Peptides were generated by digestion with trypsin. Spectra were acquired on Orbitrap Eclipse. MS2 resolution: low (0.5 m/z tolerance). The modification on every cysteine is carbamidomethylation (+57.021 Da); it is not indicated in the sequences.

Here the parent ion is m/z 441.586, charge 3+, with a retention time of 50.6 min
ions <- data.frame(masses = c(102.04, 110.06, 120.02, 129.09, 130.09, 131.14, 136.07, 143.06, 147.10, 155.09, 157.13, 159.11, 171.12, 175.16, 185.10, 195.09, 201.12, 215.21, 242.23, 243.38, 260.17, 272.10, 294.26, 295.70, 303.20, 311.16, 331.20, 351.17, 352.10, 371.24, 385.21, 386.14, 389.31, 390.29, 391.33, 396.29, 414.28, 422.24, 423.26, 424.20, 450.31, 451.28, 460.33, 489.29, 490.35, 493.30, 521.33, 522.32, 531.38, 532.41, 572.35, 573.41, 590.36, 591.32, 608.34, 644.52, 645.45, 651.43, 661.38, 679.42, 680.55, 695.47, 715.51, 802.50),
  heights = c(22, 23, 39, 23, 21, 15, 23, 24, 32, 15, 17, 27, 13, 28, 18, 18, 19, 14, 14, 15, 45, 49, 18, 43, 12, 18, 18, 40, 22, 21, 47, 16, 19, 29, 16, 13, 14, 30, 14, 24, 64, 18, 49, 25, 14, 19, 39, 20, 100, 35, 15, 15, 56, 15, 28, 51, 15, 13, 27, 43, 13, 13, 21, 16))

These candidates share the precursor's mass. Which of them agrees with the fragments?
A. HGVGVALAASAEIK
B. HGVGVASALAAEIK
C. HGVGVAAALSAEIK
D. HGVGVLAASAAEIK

Answer: B (HGVGVASALAAEIK). Matched b and y fragment ions: 11 for A, 16 for B, 12 for C and 11 for D.

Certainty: 99%
Explained peaks:
y1: 147.10
y2: 260.17
y3: 389.31
y4: 460.33
y5: 531.38
y6: 644.52
y7: 715.51
y8: 802.50
b2: 195.09
b3: 294.26
b4: 351.17
b5: 450.31
b6: 521.33
b7: 608.34
b8: 679.42
y2-18: 242.23
y3-18: 371.24
b7-18^2+: 295.70
b8-18: 661.38
a6: 493.30
b5 13C: 451.28
y6 13C: 645.45
b8 13C: 680.55